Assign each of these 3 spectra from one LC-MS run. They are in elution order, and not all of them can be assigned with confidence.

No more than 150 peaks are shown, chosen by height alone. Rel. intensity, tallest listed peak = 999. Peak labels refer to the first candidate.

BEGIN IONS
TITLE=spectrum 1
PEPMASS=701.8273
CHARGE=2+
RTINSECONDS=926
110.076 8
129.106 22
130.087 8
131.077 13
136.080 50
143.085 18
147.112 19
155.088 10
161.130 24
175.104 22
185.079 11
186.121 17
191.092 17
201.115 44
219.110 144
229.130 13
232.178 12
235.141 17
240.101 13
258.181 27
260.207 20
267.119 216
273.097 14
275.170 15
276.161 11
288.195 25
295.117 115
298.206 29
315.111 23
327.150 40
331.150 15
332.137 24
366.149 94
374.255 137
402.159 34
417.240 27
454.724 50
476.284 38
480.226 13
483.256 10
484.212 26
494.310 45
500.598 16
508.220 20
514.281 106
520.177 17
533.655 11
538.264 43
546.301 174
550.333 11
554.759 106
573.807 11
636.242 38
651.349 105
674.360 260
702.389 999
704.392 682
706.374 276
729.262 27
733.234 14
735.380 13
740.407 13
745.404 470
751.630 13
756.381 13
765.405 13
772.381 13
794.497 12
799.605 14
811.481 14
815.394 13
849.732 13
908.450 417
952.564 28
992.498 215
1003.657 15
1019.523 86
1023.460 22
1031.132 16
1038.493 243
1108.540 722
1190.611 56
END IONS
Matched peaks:
m/z 130.09: y1-NH3+
m/z 147.11: y1+
m/z 267.12: a2+
m/z 295.12: b2+
m/z 366.15: b3+
m/z 374.26: y3+
m/z 454.72: y8++
m/z 546.30: y5+
m/z 674.36: y6+
m/z 745.40: y7+
m/z 908.45: y8+
m/z 1108.54: y10+
Possible identities:
1. YMAEYAQGDGR[+14.0157]K (very likely, 85%)
2. other (long shot, 15%)
Formula: C60H91N17O20S
Theoretical neutral mass: 1401.6347 Da
Precursor mass error: +3.8 ppm
Backbone bonds with an ion: 8 of 11

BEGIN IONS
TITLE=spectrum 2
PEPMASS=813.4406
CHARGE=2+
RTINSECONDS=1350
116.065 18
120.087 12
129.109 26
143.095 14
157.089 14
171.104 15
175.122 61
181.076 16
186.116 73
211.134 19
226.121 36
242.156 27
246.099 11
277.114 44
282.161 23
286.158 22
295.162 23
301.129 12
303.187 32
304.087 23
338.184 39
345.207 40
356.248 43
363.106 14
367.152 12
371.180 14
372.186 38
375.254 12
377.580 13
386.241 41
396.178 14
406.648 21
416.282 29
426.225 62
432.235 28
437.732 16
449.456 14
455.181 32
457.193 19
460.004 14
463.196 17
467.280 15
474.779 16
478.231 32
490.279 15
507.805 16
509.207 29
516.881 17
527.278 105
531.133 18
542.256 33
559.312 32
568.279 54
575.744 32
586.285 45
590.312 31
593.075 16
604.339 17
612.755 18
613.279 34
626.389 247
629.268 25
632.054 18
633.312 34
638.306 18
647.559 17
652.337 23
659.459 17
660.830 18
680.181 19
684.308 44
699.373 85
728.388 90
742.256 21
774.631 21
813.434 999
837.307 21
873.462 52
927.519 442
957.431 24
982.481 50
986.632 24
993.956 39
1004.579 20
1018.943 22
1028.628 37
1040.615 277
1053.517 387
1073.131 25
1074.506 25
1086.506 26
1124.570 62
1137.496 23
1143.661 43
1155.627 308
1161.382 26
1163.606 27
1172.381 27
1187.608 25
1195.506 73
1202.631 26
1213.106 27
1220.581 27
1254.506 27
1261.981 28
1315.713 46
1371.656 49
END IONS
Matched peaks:
m/z 175.12: y1+
m/z 372.19: AGKD internal
m/z 568.28: b6-H2O+
m/z 586.29: b6+
m/z 626.39: y5+
m/z 699.37: b7+
m/z 728.39: y13++
m/z 927.52: y8+
m/z 982.48: b10-H2O+
m/z 1040.62: y9+
m/z 1155.63: y10+
Possible identities:
1. VAGKDDITGE[+14.0157]PLIQR (toss-up, 40%)
2. other (toss-up, 60%)

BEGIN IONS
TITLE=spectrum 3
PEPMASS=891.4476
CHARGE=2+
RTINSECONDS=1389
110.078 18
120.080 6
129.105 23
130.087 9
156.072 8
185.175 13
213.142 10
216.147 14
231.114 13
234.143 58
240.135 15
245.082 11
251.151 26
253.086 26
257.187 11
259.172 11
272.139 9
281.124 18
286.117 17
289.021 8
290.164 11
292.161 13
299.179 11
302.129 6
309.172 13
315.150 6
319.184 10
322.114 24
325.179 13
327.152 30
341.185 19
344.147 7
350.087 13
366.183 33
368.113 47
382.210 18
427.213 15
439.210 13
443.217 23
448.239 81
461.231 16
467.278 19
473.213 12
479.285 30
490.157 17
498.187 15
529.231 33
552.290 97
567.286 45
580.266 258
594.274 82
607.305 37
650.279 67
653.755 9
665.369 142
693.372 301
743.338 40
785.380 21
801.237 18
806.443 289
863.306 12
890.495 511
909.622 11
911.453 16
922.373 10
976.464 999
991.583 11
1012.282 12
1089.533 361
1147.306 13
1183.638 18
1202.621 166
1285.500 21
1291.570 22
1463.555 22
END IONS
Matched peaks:
m/z 130.09: y1-NH3+
m/z 234.14: y2+
m/z 251.15: HL internal
m/z 344.15: IDD internal
m/z 443.22: b4+
m/z 448.24: y4+
m/z 580.27: b5+
m/z 785.38: y15++
m/z 806.44: b7+
m/z 976.46: y10+
m/z 1089.53: y11+
m/z 1202.62: y12+
Possible identities:
1. VIDDHLLPSAASDAE[+14.0157]SK (toss-up, 40%)
2. other (toss-up, 60%)

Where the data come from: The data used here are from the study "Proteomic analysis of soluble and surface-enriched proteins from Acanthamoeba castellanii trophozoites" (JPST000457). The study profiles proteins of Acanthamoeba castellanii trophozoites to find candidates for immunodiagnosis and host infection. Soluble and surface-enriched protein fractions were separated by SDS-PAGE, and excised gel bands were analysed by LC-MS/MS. Experimental condition: organism: Acanthamoeba castellanii; material: trophozoite cells; method: SDS-PAGE gel bands, nanoESI LC-MS/MS. Enzyme: trypsin.